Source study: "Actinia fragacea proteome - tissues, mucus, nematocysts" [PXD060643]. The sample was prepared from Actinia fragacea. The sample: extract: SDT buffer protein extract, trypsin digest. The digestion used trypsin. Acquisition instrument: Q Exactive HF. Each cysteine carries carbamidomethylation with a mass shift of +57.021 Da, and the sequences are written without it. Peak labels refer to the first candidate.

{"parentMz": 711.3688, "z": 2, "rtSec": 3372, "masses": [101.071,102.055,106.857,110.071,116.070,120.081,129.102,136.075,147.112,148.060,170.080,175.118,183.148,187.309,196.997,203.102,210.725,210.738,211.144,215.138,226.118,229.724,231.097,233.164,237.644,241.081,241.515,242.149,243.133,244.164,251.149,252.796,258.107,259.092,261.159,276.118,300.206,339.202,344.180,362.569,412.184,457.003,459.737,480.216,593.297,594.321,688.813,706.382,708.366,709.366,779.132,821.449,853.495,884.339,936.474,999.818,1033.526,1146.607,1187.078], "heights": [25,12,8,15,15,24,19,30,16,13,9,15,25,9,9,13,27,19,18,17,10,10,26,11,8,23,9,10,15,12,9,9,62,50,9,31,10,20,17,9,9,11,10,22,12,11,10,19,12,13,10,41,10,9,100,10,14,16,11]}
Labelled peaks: {"101.071": "imm Q", "102.055": "imm E", "110.071": "imm H", "148.060": "y1", "183.148": "internal PL-28", "203.102": "a2", "211.144": "internal PL", "215.138": "internal EL-28", "231.097": "b2", "242.149": "internal LQ", "243.133": "internal EL", "251.149": "internal LH", "258.107": "y2-18", "259.092": "y2-17", "276.118": "y2", "339.202": "internal PLQ", "344.180": "b3", "459.737": "b8-18^2", "480.216": "internal HNID", "594.321": "b5", "708.366": "b6", "821.449": "b7", "936.474": "b8", "1033.526": "b9", "1146.607": "b10"}
Matches:
1. TELLHNIDPLQE: 0.99
PTMs: none
Molecular formula: C62H100N16O22
Calculated mass: 1420.7198 Da
Share of listed intensity explained: 58%
Bonds covered: 9 of 11
Precursor neutral mass: 1420.723 Da
Peptide ends: one end was not made by the enzyme
Residues whose order the peaks leave open: T1-E2, L4-H5